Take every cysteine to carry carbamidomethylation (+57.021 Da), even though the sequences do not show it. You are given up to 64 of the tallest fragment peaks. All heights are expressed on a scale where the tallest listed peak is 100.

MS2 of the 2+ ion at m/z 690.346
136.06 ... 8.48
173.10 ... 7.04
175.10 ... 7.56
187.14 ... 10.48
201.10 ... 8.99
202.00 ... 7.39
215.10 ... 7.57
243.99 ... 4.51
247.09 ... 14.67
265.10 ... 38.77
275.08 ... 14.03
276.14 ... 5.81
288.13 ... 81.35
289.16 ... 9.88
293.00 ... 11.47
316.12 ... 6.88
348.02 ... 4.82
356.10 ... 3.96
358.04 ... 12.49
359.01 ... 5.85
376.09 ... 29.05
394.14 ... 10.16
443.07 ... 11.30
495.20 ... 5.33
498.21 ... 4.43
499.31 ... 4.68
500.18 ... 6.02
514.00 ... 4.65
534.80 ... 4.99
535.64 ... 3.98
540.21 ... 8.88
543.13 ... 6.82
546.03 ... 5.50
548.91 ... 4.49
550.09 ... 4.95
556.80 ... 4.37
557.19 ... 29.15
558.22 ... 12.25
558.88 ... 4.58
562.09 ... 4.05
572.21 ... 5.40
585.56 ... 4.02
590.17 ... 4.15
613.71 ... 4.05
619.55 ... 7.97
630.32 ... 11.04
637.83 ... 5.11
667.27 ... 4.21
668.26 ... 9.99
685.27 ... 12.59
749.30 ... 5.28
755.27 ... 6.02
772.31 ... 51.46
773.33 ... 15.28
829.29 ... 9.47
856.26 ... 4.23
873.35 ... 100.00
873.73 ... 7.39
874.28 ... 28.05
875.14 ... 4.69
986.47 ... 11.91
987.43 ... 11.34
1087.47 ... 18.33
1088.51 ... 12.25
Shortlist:
#1 EYTITSQGPDIR: 99%
Theoretical neutral mass: 1378.6729 Da
Intensity explained: 63%
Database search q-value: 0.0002
Species: Trichodesmium erythraeum
Residues the ladder does not order: E1-Y2, P9-D10
Ions assigned:
imm(Y) 136.06
y1 175.10
a2 265.10
b2-H2O 275.08
y2 288.13
b2 293.00
b3-H2O 376.09
b3 394.14
y4 500.18
y5-NH3 540.21
y5 557.19
y5 iso1 558.22
b5-H2O 590.17
y6-NH3 668.26
y6 685.27
y7-NH3 755.27
y7 772.31
y7 iso1 773.33
y8-NH3 856.26
y8 873.35
y9 986.47
y10 1087.47
y10 iso1 1088.51

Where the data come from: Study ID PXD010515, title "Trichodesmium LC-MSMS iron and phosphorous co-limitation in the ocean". The sample originates from Trichodesmium erythraeum IMS101. Recorded for this sample: strain: IMS101. Cleavage enzyme: trypsin. Recorded on Orbitrap Fusion. The fragment scans are low resolution (about ±0.5 m/z).